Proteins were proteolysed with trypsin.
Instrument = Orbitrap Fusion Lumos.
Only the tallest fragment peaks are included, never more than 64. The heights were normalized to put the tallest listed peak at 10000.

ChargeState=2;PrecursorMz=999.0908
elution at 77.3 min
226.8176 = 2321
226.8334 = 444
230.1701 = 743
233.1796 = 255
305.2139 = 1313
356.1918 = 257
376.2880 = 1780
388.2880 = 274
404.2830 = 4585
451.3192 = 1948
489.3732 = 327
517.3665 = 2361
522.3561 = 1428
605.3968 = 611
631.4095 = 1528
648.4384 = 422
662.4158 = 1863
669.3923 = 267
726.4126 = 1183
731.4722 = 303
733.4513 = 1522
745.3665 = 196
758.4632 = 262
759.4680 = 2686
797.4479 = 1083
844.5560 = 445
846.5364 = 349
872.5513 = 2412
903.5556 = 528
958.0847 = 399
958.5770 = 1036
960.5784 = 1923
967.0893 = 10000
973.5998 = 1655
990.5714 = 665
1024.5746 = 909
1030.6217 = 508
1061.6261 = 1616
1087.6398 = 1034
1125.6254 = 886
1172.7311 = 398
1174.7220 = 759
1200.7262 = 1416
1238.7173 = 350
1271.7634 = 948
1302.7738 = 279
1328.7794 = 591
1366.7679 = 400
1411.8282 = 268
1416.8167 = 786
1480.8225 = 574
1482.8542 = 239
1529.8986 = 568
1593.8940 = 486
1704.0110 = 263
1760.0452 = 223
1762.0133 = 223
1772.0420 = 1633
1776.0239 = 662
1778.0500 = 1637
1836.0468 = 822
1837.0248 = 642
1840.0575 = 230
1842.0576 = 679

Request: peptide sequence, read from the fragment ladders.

The neutral mass of the precursor (m/z 999.0908, 2+) is 1996.167 Da.

y-ion ladder, read starting at the C-terminus, from H2O plus a proton (19.018):
y1 451.3192: +432.3014 = K(+304.21)
y2 522.3561: +71.0369 = A
y3 669.3923: +147.0362 = M(+15.99)
y4 726.4126: +57.0203 = G
y5 797.4479: +71.0353 = A
y 1024.5746: +227.1267 = a gap that fits A + R, or L/I + N, or Q + V (order open)
y 1125.6254: +101.0508 = T
y 1238.7173: +113.0919 = L/I
y 1366.7679: +128.0506 = Q
y 1480.8225: +114.0546 = N
y 1593.8940: +113.0715 = L/I
Gap from the last y ion to MH+: 403.28 = V with the terminal +304.21

b-ion ladder, read starting at the N-terminus, from a single proton (1.007):
b1 404.2830: +403.2757 = V with the terminal +304.21
b2 517.3665: +113.0835 = L/I
b3 631.4095: +114.0430 = N
b4 759.4680: +128.0585 = Q
b5 872.5513: +113.0833 = L/I
b6 973.5998: +101.0485 = T
b7 1030.6217: +57.0219 = G
b8 1087.6398: +57.0181 = G
b9 1200.7262: +113.0864 = L/I
b10 1271.7634: +71.0372 = A
b11 1328.7794: +57.0160 = G
Gap from the last b ion to MH+ - H2O: 650.38 = a stretch of undetermined residues

Assigned peptide (+304.21)-VINQLTGGLAGM(+15.99)AK(+304.21), theoretical mass 1996.164 Da. These steps cannot tell L from I.

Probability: 99%
Assigned peaks: 305.2139 = tag ion; 356.1918 = internal INQ; 376.2880 = a1; 404.2830 = b1; 451.3192 = y1; 489.3732 = a2; 517.3665 = b2; 522.3561 = y2; 605.3968 = y3-CH4SO; 631.4095 = b3; 662.4158 = y4-CH4SO; 669.3923 = y3; 726.4126 = y4; 731.4722 = a4; 733.4513 = y5-CH4SO; 759.4680 = b4; 797.4479 = y5; 844.5560 = a5; 846.5364 = y6-CH4SO; 872.5513 = b5; 903.5556 = y7-CH4SO; 960.5784 = y8-CH4SO; 967.0893 = precursor-CH4SO^2; 973.5998 = b6; 990.5714 = precursor-NH3^2; 1024.5746 = y8; 1030.6217 = b7; 1061.6261 = y9-CH4SO; 1087.6398 = b8; 1125.6254 = y9; 1172.7311 = a9; 1200.7262 = b9; 1238.7173 = y10; 1271.7634 = b10; 1302.7738 = y11-CH4SO; 1328.7794 = b11; 1366.7679 = y11; 1411.8282 = b12-CH4SO; 1416.8167 = y12-CH4SO; 1480.8225 = y12; 1482.8542 = b13-CH4SO; 1529.8986 = y13-CH4SO; 1593.8940 = y13